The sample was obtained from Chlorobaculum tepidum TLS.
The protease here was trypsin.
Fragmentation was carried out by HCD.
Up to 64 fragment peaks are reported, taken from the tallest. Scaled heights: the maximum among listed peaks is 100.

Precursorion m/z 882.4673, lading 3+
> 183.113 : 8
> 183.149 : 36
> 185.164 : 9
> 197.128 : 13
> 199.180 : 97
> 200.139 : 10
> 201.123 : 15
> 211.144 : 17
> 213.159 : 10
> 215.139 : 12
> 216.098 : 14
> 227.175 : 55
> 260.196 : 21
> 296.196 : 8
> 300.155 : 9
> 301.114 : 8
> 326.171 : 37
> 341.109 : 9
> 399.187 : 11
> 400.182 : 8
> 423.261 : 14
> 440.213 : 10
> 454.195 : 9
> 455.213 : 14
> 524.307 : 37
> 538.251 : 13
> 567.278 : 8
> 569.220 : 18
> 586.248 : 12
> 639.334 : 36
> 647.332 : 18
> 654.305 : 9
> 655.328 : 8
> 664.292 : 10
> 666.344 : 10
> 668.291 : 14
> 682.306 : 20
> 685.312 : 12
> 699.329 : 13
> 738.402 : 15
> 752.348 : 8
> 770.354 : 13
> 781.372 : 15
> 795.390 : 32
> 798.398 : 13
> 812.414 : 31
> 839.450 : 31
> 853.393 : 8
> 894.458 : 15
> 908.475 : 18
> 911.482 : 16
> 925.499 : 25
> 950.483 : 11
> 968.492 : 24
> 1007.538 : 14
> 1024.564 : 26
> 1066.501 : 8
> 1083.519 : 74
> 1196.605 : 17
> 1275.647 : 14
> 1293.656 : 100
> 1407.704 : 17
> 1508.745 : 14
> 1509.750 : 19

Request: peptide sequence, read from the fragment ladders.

Since the precursor at m/z 882.4673 has charge 3+, its neutral mass is 2644.380 Da.

The y ions, taken from the C-terminus, build up from water plus a proton (19.018):
y2 260.196: +241.178 = possibly K + L/I (order not shown)
y3 423.261: +163.065 = Y
y4 524.307: +101.046 = T
y5 639.334: +115.027 = D
y6 738.402: +99.068 = V
y7 839.450: +101.048 = T
y8 968.492: +129.042 = E
y9 1083.519: +115.027 = D
y10 1196.605: +113.086 = L/I
y11 1293.656: +97.051 = P
y12 1407.704: +114.048 = N
y13 1508.745: +101.041 = T
Last y ion to MH+: 1136.64 = a gap of unknown composition

b-ion series, N-terminus onward, starting at 1.007 (a proton):
b2 227.175: +226.168 = a gap consistent with L/I + L/I
b 812.414: +585.239 = a gap of unknown composition
b 925.499: +113.085 = L/I
b 1024.564: +99.065 = V

The complement of y 1508.745 lies 113.09 from b 1024.564: L/I

What the steps support is <gap 226.168><gap 585.239>LVLTNPLDETVDTY<gap 241.178>; they leave the rest open. L stands for leucine or isoleucine, which have the same mass.

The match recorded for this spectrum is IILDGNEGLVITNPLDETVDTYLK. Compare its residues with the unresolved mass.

Gap 226.168 -> II (226.168)
Gap 585.239 -> LDGNEG (585.239)
Gap 241.178 -> LK (241.179)
Peptide mass: 2644.385 Da (calculated).

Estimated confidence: 99%
Fragment assignments: 1293.66 y11; 199.18 a2; 1083.52 y9; 227.18 b2; 326.17 int(PLD); 524.31 y4; 183.15 int(PL-CO); 639.33 y5; 795.39 b8-NH3; 812.41 b8; 839.45 y7; 1024.56 b10; 925.50 b9; 968.49 y8; 260.20 y2; 1509.75 y13 isotope; 647.33 y11++; 908.48 b9-NH3; 1196.61 y10; 211.14 int(PL); 1407.70 y12; 201.12 int(TV); 738.40 y6; 455.21 int(PLDE); 1508.75 y13; 1275.65 y11-H2O; 1007.54 b10-NH3; 216.10 int(TN); 423.26 y3; 197.13 int(IT-H2O); 215.14 int(IT); 950.48 y8-H2O; 213.16 int(LV); 440.21 int(NPLD); 185.16 int(LV-CO); 300.16 int(EGL); 183.11 int(TV-H2O); 301.11 int(GNE); 400.18 int(LDGN); 1066.50 y9-NH3; 655.33 int(PLDETV)